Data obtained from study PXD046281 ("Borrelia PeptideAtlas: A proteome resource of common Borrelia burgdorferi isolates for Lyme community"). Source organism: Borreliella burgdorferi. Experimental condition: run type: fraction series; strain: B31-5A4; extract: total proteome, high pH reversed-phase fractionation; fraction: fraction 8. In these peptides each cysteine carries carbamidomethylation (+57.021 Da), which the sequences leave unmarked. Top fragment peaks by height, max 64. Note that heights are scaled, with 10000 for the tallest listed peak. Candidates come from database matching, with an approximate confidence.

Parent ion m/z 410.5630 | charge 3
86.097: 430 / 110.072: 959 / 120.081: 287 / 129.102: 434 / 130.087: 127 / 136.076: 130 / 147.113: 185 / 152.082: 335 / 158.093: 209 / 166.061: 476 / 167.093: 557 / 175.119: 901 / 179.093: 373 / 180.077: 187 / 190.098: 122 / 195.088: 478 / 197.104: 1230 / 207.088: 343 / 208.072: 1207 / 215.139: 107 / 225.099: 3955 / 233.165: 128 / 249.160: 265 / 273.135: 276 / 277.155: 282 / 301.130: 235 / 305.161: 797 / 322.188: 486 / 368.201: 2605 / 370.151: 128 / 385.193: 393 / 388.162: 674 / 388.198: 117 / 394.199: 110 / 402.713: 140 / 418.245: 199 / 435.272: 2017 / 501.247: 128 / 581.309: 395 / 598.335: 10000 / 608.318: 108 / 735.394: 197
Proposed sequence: [Acetyl]-MVFVLYLFR - 99%
Precursor error: -0.5 ppm | Bond coverage: 4 of 8 | Neutral mass: 1228.667 Da | Residues the ladder does not order: M1-L5
Peak labels: [(86.10, "imm(L/I)"), (120.08, "imm(F)"), (136.08, "imm(Y)"), (158.09, "y1-NH3"), (175.12, "y1"), (249.16, "LY-CO internal"), (277.16, "LY internal"), (305.16, "y2-NH3"), (322.19, "y2"), (418.25, "y3-NH3"), (435.27, "y3"), (581.31, "y4-NH3"), (598.34, "y4")]